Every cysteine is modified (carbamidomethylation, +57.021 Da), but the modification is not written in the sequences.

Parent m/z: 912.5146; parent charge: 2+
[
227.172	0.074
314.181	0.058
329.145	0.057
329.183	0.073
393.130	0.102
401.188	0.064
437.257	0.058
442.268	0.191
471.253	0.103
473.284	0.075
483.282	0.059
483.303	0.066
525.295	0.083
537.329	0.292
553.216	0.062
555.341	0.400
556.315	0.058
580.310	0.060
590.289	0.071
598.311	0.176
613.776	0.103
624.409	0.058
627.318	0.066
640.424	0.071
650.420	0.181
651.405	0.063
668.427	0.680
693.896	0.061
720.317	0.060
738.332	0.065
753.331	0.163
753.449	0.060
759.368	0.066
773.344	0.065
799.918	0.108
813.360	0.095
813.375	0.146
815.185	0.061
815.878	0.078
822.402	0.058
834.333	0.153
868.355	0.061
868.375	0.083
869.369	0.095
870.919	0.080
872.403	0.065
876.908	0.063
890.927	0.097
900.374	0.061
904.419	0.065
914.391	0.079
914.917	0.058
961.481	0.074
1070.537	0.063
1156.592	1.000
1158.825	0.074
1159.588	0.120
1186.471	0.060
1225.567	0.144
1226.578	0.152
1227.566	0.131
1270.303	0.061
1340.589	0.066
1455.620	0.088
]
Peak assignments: 1156.59 y11; 227.17 b2 +LL; 442.27 b4 +SQ; 555.34 b5 +L; 668.43 b6 +I; 537.33 b5-H2O; 650.42 b6-H2O; 651.41 b6-NH3
Sequence: LLSQLIPPPITCSSLGK
Conf.: 90%
Runners-up: none found
PTMs: only the fixed ones | Calculated monoisotopic mass: 1823.0227 Da | Mass error: -4.4 ppm | Share of listed intensity explained: 38% | Cleavages seen: 4 of 16 | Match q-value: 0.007

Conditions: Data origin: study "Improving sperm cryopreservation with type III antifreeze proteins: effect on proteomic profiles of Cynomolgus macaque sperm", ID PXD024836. Recorded for this sample: organism: Macaca fascicularis; material: sperm. Protease for the digest: trypsin. The instrument in this experiment was timsTOF Pro.